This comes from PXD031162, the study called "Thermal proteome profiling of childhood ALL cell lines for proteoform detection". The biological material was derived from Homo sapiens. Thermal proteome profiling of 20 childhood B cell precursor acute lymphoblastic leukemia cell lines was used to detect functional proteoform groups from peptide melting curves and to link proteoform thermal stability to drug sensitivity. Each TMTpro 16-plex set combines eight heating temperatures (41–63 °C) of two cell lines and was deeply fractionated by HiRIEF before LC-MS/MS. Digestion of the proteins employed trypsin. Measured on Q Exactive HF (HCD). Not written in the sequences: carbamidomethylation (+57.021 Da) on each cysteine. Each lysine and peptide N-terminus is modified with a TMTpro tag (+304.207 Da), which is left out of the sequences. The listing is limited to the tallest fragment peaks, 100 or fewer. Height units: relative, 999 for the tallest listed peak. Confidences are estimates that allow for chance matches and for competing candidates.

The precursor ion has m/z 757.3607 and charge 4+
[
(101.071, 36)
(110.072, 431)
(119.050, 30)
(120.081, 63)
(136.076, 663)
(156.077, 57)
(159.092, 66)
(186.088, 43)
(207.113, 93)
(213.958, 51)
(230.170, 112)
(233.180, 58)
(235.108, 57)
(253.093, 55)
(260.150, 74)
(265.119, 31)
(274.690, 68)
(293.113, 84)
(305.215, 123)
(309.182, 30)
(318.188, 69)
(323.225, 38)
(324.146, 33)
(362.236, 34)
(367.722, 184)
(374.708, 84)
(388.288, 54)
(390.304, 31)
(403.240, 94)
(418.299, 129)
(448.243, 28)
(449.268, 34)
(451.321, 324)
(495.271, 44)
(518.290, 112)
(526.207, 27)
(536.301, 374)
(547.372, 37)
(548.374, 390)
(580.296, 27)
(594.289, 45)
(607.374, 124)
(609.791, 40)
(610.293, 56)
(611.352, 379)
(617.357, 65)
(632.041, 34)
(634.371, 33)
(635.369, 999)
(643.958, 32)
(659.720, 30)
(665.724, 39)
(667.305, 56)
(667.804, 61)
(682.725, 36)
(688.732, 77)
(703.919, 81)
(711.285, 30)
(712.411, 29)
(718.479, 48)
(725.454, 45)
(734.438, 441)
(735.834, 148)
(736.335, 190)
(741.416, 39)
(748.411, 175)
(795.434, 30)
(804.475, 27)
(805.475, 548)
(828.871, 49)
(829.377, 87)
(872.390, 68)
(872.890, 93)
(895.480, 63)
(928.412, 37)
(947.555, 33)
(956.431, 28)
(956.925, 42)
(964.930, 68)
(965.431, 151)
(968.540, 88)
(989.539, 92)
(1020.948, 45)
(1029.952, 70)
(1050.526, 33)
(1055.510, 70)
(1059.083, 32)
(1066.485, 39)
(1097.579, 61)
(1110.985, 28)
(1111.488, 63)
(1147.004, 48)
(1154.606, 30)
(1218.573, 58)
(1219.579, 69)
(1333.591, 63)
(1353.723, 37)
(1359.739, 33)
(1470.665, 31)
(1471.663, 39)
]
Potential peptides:
- GSSVVAYEGQSWHDYCFHCK isolated at M+1 (prob. 75%)
- GSSVVAYEGQ(deam)SWHDYCFHCK (prob. 15%)
Precursor neutral mass: 3025.414 Da (M+1 peak)
Labelled peaks for the first candidate: 101.071 (immonium Q) | 110.072 (immonium H) | 120.081 (immonium F) | 136.076 (immonium Y) | 159.092 (immonium W) | 186.088 (internal GQ) | 207.113 (internal AY-CO) | 235.108 (internal AY) | 253.093 (internal HD) | 265.119 (internal YE-CO) | 293.113 (internal YE) | 305.215 (tag ion) | 324.146 (internal WH) | 362.236 (b1) | 374.708 (y3^2+) | 448.243 (y4^2+) | 449.268 (b2) | 451.321 (y1) | 518.290 (b3-H2O) | 526.207 (internal SWHD) | 536.301 (b3) | 607.374 (a4) | 609.791 (y6^2+) | 610.293 (y6^2+ isotope) | 611.352 (y2) | 617.357 (b4-H2O) | 635.369 (b4) | 667.305 (y7^2+) | 667.804 (y7^2+ isotope) | 734.438 (b5) | 735.834 (y8^2+) | 736.335 (y8^2+ isotope) | 748.411 (y3) | 805.475 (b6) | 828.871 (y9^2+) | 829.377 (y9^2+ isotope) | 872.390 (y10^2+) | 872.890 (y10^2+ isotope) | 895.480 (y4) | 964.930 (y12^2+) | 965.431 (y12^2+ isotope) | 968.540 (b7) | 1055.510 (y5) | 1097.579 (b8) | 1110.985 (y14^2+) | 1111.488 (y14^2+ isotope) | 1154.606 (b9) | 1218.573 (y6) | 1219.579 (y6 isotope) | 1333.591 (y7) | 1470.665 (y8) | 1471.663 (y8 isotope)